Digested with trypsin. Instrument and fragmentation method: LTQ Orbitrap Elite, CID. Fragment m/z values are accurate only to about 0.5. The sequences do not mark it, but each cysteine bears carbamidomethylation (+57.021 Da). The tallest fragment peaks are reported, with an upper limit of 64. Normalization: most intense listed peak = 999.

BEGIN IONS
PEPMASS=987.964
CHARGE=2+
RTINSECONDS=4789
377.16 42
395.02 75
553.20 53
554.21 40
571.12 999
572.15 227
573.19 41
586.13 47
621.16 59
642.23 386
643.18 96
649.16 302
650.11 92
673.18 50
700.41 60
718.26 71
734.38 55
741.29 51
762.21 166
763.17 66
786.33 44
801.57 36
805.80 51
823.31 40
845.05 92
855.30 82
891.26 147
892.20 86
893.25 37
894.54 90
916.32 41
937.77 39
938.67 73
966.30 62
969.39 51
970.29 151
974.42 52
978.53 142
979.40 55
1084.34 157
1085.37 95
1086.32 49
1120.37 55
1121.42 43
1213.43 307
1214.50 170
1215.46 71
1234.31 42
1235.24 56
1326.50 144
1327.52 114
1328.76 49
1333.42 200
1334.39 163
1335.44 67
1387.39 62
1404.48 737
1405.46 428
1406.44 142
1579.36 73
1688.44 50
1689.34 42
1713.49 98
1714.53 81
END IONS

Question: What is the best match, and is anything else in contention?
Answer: [Gln->pyro-Glu]-QGDDLHIETQNVAPPDSR, very strong, 99%

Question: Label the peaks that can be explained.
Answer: y5 (571.12), b13 (1404.48), b13 M+1 (1405.46), y6 (642.23), y11 (1213.43), b6 (649.16), y5 M+1 (572.15), b12 (1333.42), y11 M+1 (1214.50), b7 (762.21), b12 M+1 (1334.39), y10 (1084.34), b8 (891.26), y12 (1326.50), y12 M+1 (1327.52), b16 (1713.49), y6 M+1 (643.18), y10 M+1 (1085.37), b6 M+1 (650.11), b8 M+1 (892.20), y8 (855.30), b16 M+1 (1714.53), b7 M+1 (763.17), y9-17 (966.30), b13-17 (1387.39), a6 (621.16), b10 (1120.37), y5-18 (553.20), b9-18 (974.42), y7 (741.29), b10 M+1 (1121.42), b11 (1234.31), y3 (377.16)

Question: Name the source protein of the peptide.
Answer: Zinc chaperone YeiR (yeiR, P33030), residues 284 to 301.

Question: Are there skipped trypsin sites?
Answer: None were missed.